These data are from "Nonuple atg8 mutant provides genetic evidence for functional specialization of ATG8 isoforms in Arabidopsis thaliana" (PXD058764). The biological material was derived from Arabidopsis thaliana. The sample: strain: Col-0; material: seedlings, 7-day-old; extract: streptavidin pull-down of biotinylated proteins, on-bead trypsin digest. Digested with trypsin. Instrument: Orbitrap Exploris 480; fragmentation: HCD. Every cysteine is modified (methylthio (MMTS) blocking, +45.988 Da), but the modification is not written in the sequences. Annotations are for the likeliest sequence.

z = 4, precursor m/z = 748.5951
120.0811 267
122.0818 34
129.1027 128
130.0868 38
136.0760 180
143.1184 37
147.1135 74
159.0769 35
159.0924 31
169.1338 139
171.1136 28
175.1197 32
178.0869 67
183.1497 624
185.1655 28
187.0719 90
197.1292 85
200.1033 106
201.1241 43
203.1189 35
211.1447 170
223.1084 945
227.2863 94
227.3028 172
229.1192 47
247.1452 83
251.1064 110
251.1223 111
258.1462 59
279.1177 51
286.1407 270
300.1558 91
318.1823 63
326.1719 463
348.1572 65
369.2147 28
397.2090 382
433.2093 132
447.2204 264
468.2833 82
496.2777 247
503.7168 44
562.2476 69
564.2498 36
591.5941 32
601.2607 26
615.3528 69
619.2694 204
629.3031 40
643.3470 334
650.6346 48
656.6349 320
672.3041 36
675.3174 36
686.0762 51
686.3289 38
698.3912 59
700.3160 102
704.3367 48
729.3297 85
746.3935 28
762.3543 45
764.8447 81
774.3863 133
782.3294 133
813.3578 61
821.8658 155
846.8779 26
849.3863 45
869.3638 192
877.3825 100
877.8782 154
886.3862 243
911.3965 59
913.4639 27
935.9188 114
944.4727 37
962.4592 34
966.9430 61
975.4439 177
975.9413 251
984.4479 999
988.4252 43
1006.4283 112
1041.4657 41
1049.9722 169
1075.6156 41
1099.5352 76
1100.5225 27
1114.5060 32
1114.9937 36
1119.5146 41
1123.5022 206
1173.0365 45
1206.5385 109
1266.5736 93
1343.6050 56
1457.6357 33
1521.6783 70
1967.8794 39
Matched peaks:
- Imm-F, 120.0811
- y1-H2O+, 129.1027
- y1-NH3+, 130.0868
- Imm-Y, 136.0760
- int. AV-CO, 143.1184
- y1+, 147.1135
- int. DA-CO, 159.0769
- int. PV-CO, 169.1338
- int. AV, 171.1136
- int. PI-CO, 183.1497
- int. DA, 187.0719
- int. PV, 197.1292
- int. SI, 201.1241
- int. PI, 211.1447
- a2+, 223.1084
- int. ID, 229.1192
- int. VF, 247.1452
- b2+, 251.1064
- int. FM-CO, 251.1223
- y2-H2O+, 258.1462
- int. FM, 279.1177
- int. DAV, 286.1407
- int. IDA, 300.1558
- int. AVF, 318.1823
- int. PID, 326.1719
- b3+, 348.1572
- int. PIDA, 397.2090
- int. DAVF, 433.2093
- y4+, 447.2204
- int. PIDAV, 496.2777
- y9++, 503.7168
- y5+, 562.2476
- y6-H2O+, 601.2607
- y6+, 619.2694
- b6-H2O+, 629.3031
- int. PIDAVF, 643.3470
- y18+++, 656.6349
- y12++, 672.3041
- y25++++, 686.0762
- y25++++ isotope, 686.3289
- y19+++, 700.3160
- y13++, 729.3297
- y14++, 764.8447
- y7+, 782.3294
- y15-NH3++, 813.3578
- y15++, 821.8658
- y8+, 869.3638
- y16-H2O++, 877.3825
- y16-NH3++, 877.8782
- y16++, 886.3862
- y17++, 935.9188
- y18-H2O++, 975.4439
- y18-NH3++, 975.9413
- y18++, 984.4479
- y9-H2O+, 988.4252
- y9+, 1006.4283
- y19-NH3++, 1041.4657
- y19++, 1049.9722
- y20-H2O++, 1114.5060
- y20-NH3++, 1114.9937
- y10+, 1119.5146
- y20++, 1123.5022
- y21++, 1173.0365
- y11+, 1206.5385
- y12+, 1343.6050
- y13+, 1457.6357
- y18+, 1967.8794
Proposed peptide: SYPIDAVFMPVENANHSIHSYGN[Deamidated]GNEK
How sure: very strong
Not ruled out: n/a
Mods: deamidation on N23; Molecular formula: C131H191N35O44S; Calculated mass: 2990.3505 Da; Error: +0.3 ppm; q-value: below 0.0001; Measured neutral mass: 2990.351 Da; Stretches of unproven order: S1-Y2, I4-A6, G24-E26